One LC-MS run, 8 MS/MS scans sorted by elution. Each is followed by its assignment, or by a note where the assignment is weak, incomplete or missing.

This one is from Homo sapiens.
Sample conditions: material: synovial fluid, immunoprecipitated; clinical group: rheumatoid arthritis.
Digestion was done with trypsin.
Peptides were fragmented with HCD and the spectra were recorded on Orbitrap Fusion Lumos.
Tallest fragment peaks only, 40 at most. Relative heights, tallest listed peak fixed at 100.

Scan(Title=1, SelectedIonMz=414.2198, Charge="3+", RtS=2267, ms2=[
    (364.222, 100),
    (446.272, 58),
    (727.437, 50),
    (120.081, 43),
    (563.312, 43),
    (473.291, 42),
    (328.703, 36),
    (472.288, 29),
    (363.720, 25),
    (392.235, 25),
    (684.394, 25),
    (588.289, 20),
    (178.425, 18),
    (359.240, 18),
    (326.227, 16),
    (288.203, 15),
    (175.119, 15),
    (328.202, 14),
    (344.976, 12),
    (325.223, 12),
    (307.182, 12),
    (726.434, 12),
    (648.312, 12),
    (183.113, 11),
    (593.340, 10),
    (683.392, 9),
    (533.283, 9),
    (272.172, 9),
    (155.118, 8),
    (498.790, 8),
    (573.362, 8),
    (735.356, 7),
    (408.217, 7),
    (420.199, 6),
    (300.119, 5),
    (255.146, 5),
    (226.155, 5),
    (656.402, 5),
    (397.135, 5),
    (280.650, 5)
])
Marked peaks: 120.081 imm. F, 175.119 y1, 288.203 y2, 359.240 y3, 408.217 precursor-H2O(3+), 446.272 y4, 498.790 y9-H2O(2+), 563.312 y10(2+), 593.340 y5, 648.312 b6
Top candidate: DQ(-nh3)PRPAFSAIR [moderate]
Measured neutral mass: 1239.638 Da

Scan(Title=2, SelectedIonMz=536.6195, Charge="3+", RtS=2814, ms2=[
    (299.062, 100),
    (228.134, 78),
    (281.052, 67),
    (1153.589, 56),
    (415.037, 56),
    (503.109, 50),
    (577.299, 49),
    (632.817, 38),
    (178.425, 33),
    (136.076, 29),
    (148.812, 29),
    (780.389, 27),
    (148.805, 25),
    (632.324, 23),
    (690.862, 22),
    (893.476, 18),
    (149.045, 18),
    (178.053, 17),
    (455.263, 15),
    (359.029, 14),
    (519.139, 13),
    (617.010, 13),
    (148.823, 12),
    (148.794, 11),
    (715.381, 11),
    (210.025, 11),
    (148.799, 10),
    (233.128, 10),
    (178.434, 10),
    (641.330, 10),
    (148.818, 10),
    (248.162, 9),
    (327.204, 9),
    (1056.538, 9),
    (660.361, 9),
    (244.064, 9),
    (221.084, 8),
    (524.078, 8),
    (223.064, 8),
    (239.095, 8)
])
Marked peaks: 136.076 imm. Y, 228.134 b2, 327.204 b3, 455.263 b4, 577.299 y9(2+), 632.324 y10-H2O(2+), 632.817 y10-NH3(2+), 641.330 y10(2+), 690.862 y11(2+), 715.381 b6, 780.389 y6, 893.476 y7, 1056.538 y8, 1153.589 y9
Top candidate: (fo)-AKVQPYLDDFQKK [weak]; or AK(fo)VQPYLDDFQKK [very weak]
The site of the modification is ambiguous.
Measured neutral mass: 1606.837 Da

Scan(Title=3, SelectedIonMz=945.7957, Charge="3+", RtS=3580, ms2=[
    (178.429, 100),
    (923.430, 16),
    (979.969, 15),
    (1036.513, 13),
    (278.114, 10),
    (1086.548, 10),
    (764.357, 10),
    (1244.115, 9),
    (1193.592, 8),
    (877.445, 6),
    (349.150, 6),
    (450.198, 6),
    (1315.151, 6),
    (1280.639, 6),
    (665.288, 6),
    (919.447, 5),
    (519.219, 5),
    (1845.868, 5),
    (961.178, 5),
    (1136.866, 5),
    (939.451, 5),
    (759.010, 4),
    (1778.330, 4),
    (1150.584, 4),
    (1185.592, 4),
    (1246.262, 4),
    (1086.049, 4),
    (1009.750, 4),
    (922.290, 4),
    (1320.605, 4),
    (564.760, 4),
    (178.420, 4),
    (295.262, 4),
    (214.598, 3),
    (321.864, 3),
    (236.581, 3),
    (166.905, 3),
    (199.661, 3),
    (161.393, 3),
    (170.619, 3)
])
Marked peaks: 278.114 b2, 349.150 b3, 450.198 b4, 519.219 b5-H2O, 665.288 b6, 764.357 b7, 877.445 b8, 923.430 y16(2+), 979.969 y17(2+), 1036.513 y18(2+), 1086.049 y19(2+), 1086.548 y19(2+)+i, 1193.592 y21(2+), 1244.115 y22(2+), 1315.151 y24(2+)
Top candidate: (carb)-YAATSQVLLPSKDVM(ox)QGTDEHVVC(cam)K [weak]
Measured neutral mass: 2834.365 Da

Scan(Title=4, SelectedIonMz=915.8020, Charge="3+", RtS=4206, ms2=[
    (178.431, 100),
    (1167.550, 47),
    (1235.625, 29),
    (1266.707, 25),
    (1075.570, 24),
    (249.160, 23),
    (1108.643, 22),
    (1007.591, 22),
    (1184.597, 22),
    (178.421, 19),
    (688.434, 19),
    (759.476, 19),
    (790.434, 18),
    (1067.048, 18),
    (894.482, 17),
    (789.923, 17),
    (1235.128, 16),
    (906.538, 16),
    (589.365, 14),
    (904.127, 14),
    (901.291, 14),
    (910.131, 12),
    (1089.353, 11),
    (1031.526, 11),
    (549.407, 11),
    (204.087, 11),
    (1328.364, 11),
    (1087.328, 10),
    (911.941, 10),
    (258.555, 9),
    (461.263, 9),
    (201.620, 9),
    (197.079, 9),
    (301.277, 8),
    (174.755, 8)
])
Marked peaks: 249.160 a2, 589.365 y5, 688.434 y6, 759.476 y7, 789.923 y15(2+), 906.538 y8, 910.131 precursor-NH3(3+), 1007.591 y9, 1031.526 y19-NH3(2+), 1067.048 y20-NH3(2+), 1075.570 y20(2+), 1108.643 y10, 1167.550 b9, 1184.597 y21(2+), 1235.128 y22(2+), 1235.625 y22(2+)+i, 1266.707 y12
Top candidate: YLTW(diox)ASRQEPSQGTTTFAVTSILR [weak]
Measured neutral mass: 2744.384 Da

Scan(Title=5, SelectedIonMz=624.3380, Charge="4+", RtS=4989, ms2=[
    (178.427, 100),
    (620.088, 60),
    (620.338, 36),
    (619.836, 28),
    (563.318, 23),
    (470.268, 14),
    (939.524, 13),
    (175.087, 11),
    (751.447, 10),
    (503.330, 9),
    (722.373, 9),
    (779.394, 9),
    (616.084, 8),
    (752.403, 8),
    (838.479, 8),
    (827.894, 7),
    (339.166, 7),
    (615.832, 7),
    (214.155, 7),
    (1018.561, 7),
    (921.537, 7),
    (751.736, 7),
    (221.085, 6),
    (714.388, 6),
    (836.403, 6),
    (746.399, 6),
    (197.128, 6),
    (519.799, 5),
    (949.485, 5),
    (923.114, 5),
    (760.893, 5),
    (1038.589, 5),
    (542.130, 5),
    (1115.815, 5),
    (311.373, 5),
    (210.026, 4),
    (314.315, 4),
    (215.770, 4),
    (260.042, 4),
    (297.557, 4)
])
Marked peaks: 214.155 a2, 339.166 b3-NH3, 470.268 y8(2+), 503.330 y4, 519.799 y9(2+), 563.318 y10(2+), 619.836 precursor-H2O(4+), 620.088 precursor-NH3(4+), 620.338 precursor-NH3(4+)+i, 751.447 y6, 751.736 y19(3+), 827.894 y14-NH3(2+), 836.403 y14(2+), 838.479 y7, 921.537 b8-NH3, 939.524 y8, 949.485 y16(2+), 1038.589 y9
Top candidate: QLNLKLLDNW(ox)DSVTSTFSKLR [weak]
Measured neutral mass: 2493.323 Da

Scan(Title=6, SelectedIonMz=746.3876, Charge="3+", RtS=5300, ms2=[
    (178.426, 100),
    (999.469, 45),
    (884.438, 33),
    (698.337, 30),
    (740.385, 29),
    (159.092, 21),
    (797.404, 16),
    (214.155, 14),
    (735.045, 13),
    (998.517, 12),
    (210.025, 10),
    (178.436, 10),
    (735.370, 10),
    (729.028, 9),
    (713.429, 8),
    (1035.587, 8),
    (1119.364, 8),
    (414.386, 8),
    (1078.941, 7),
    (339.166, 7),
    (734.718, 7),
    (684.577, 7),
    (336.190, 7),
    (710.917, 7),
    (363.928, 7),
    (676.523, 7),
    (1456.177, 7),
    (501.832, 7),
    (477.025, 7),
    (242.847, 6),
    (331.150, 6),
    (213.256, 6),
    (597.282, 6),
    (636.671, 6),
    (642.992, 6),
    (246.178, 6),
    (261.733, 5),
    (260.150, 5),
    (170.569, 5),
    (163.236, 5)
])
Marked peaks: 159.092 imm. W, 214.155 a2, 339.166 b3-NH3, 597.282 y5, 698.337 y6, 740.385 precursor-H2O(3+), 797.404 y7, 884.438 y8, 998.517 y17(2+), 999.469 y9, 1035.587 b9-NH3
Top candidate: QLNLKLLDNWDSVTS(fo)TFSK [very weak]; or QLNLKLLDNWDSVTSTFS(fo)K [very weak]; or QLNLKLLDNWDSVTST(fo)FSK [very weak]
The site of the modification is ambiguous.
Measured neutral mass: 2236.141 Da

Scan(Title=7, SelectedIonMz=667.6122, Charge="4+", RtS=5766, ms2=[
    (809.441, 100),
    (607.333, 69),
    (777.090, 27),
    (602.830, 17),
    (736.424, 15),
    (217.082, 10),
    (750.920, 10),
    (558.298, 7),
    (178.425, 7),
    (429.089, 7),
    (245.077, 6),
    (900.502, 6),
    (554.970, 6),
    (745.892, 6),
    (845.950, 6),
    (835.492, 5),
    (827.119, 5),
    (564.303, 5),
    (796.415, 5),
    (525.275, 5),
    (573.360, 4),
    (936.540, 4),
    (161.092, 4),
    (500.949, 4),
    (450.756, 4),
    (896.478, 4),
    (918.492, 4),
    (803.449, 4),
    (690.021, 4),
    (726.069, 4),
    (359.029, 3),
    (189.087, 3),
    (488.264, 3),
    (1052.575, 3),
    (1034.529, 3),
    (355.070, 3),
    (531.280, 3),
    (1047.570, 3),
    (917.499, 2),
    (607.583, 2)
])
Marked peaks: none
Top candidate: unknown
Measured neutral mass: 2666.420 Da

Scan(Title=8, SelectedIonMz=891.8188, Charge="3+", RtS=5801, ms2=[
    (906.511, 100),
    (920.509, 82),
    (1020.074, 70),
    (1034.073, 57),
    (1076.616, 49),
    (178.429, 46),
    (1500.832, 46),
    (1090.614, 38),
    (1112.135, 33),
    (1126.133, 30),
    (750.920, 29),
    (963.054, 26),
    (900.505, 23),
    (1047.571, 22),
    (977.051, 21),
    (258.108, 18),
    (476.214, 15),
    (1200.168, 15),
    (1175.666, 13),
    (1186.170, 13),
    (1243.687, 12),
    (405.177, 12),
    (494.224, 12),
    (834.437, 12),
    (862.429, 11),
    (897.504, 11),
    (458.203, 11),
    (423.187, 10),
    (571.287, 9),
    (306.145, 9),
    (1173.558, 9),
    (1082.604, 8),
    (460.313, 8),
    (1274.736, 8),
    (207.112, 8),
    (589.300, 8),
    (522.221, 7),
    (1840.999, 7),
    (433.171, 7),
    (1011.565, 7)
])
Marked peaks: 258.108 b3-H2O, 306.145 int SFA, 405.177 b4-H2O, 423.187 b4, 460.313 y4, 476.214 b5-H2O, 494.224 b5, 589.300 b6-H2O, 750.920 y13(2+), 834.437 b8, 900.505 y8, 920.509 y16(2+), 977.051 y17(2+), 1034.073 y18(2+), 1047.571 y9, 1090.614 y19(2+), 1126.133 y20(2+), 1175.666 y10, 1274.736 y11, 1500.832 y13
Top candidate: TSSFALNLPT(fo)LPEVKFPEVDVLTK [very weak]
Measured neutral mass: 2672.435 Da